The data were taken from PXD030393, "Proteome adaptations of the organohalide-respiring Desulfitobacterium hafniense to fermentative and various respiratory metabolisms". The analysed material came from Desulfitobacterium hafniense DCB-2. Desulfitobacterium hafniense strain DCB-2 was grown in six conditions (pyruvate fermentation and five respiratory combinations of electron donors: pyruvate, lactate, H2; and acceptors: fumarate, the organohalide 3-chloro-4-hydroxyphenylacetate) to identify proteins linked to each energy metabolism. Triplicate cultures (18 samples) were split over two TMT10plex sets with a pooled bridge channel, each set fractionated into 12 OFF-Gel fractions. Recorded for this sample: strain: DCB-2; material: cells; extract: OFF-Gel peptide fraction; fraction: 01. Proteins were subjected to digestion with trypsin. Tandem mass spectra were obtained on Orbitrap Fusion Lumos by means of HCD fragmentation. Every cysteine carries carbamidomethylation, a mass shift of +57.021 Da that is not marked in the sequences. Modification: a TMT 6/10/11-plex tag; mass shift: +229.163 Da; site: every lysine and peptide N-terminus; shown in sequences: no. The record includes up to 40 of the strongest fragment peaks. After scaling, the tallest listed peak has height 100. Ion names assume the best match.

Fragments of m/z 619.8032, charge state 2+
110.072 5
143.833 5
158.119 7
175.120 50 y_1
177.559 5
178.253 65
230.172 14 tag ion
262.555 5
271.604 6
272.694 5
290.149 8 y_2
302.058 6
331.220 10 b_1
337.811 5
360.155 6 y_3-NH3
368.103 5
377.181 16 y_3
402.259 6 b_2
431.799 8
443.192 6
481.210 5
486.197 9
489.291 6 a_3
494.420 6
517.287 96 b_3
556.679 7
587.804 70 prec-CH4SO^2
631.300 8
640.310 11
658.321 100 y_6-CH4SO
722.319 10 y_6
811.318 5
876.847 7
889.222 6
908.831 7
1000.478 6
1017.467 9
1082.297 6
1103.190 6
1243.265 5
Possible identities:
1) TADPM(+15.99)TSDR: 0.80
2) TADP(+15.99)MTSDR: 0.20
Precursor neutral mass: 1237.592 Da